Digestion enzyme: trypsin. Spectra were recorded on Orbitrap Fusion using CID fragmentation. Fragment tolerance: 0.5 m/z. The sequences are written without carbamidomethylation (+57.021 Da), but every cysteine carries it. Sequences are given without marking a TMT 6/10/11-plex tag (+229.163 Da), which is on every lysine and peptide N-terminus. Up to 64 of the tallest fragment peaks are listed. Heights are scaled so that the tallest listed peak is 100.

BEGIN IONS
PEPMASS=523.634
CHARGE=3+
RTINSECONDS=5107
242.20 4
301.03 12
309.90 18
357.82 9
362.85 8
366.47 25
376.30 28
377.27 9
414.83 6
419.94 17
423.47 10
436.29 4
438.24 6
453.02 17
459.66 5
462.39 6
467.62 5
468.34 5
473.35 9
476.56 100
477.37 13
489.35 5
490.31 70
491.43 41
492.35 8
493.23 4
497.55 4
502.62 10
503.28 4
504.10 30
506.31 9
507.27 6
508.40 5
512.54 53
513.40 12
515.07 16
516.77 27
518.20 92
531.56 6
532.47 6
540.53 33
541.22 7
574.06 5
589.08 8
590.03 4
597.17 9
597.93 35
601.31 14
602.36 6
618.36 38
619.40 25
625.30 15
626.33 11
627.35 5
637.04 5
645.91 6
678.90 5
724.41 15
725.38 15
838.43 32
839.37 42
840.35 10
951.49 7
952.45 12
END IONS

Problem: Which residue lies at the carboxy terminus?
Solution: K (lysine).

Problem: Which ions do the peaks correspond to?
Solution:
| m/z | ion |
|---|---|
| 476.56 | b_6^2 |
| 618.36 | y_3 |
| 540.53 | b_7^2 |
| 838.43 | b_5 |
| 376.30 | y_1 |
| 366.47 | y_4^2 |
| 309.90 | y_3^2 |
| 419.94 | b_5^2 |
| 724.41 | b_4 |
| 601.31 | y_3-NH3 |
| 423.47 | y_5^2 |
| 377.27 | y_1 M+1 |
| 362.85 | b_4^2 |
| 951.49 | b_6 |
| 602.36 | y_3-NH3 M+1 |
| 489.35 | y_2 |

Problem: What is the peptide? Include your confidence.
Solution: TYETNLEIK, 99%

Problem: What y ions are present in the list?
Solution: y1, y2, y3, y4 and y5.